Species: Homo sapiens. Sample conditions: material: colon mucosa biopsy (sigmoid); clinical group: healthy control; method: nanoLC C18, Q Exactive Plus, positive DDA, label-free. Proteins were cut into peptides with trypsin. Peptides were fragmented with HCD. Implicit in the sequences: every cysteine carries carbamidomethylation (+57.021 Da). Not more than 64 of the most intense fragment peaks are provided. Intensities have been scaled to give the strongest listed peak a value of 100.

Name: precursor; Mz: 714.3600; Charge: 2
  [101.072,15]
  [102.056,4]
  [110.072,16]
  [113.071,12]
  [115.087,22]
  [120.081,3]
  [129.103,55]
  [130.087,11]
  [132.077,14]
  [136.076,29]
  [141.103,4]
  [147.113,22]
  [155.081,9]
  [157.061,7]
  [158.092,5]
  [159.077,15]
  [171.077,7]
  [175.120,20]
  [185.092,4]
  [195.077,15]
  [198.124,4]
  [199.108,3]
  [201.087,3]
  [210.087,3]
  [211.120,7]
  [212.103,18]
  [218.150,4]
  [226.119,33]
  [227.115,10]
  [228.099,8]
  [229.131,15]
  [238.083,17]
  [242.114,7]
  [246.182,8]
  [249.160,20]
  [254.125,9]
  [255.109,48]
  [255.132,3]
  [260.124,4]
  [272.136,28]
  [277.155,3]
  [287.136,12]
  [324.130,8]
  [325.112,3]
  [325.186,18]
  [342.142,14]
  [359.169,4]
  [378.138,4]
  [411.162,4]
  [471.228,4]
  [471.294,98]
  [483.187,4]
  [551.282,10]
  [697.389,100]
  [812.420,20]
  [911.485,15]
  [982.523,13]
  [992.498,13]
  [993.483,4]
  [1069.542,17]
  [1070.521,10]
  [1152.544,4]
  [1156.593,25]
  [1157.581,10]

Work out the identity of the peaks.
{"immonium Q": 101.072, "immonium E": 102.056, "y1-H2O": 129.103, "y1-NH3": 130.087, "y1": 147.113, "internal SA": 159.077, "internal PQ-CO": 198.124, "internal PQ": 226.119, "y2": 246.182, "b2-H2O": 254.125, "b2-NH3": 255.109, "b2": 272.136, "internal PQV": 325.186, "b3-NH3": 342.142, "b3": 359.169, "y4": 471.294, "internal PEPQV": 551.282, "y6": 697.389, "y7": 812.420, "y8": 911.485, "y9": 982.523, "y11": 1156.593}

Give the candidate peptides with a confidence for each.
NR(+0.98)SSAVDPEPQVK
Confidence: strong, 95%

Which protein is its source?
Heterochromatin protein 1-binding protein 3 (HP1BP3, Q5SSJ5), residues 246 to 258.